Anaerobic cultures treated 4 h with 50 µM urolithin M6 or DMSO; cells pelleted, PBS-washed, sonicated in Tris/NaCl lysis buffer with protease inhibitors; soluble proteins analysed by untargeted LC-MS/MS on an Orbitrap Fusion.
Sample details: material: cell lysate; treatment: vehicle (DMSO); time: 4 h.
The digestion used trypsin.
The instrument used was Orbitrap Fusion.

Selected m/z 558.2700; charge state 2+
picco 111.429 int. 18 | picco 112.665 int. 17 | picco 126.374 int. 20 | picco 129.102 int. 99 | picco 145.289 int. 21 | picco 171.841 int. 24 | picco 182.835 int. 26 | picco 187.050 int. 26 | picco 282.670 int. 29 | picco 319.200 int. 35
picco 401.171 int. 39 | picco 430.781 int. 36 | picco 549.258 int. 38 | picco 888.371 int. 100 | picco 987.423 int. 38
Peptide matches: {"KVSHDDDATK": 0.99}
Matched intensity: 62%
Backbone bonds with an ion: 5 of 9
Protein: D-ribose ABC transporter substrate-binding protein (WMQ36_02005, A0ABV1D021)
Protein positions: 109-118
Precursor neutral mass: 1114.525 Da
Order not shown by the fragments: H4-D5, A8-K10
Identified fragments: 319.200 -> y3; 549.258 -> y5; 401.171 -> y7++; 888.371 -> y8; 987.423 -> y9; 129.102 -> y1-H2O